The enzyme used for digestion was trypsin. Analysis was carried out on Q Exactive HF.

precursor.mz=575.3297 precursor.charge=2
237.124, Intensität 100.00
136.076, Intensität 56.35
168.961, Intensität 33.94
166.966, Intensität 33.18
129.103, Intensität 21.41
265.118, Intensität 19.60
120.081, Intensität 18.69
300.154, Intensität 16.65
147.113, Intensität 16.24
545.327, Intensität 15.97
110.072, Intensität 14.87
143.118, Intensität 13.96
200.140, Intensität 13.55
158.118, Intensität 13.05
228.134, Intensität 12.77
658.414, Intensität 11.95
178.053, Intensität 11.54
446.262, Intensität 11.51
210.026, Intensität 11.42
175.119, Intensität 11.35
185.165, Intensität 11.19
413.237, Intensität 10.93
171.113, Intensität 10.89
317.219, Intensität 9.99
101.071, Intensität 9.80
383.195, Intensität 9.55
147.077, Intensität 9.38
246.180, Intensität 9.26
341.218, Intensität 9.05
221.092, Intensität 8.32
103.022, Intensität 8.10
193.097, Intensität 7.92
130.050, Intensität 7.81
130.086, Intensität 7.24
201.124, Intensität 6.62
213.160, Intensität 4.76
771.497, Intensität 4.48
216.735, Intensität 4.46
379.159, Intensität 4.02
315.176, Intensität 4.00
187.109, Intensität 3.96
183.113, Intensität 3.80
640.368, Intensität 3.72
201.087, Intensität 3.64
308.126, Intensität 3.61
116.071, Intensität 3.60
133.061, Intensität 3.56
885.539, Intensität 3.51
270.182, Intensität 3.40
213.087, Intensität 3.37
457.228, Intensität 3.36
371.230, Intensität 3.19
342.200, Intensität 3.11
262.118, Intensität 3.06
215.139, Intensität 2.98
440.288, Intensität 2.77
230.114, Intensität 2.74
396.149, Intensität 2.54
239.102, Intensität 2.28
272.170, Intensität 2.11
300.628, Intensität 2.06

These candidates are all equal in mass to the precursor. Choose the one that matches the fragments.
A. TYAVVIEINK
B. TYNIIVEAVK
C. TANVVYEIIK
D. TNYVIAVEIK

B fits best. Matching the b and y ions to the spectrum gives 3 for A, 10 for B, 1 for C and 3 for D.

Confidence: 0.99
Annotated peaks: 129.103 y_1-H2O; 130.086 y_1-NH3; 136.076 imm Y; 147.113 y_1; 237.124 a_2; 246.180 y_2; 265.118 b_2; 300.154 VEA internal; 317.219 y_3; 341.218 NII internal; 342.200 IVE internal; 379.159 b_3; 413.237 IVEA internal; 440.288 NIIV internal; 446.262 y_4; 545.327 y_5; 658.414 y_6; 771.497 y_7; 885.539 y_8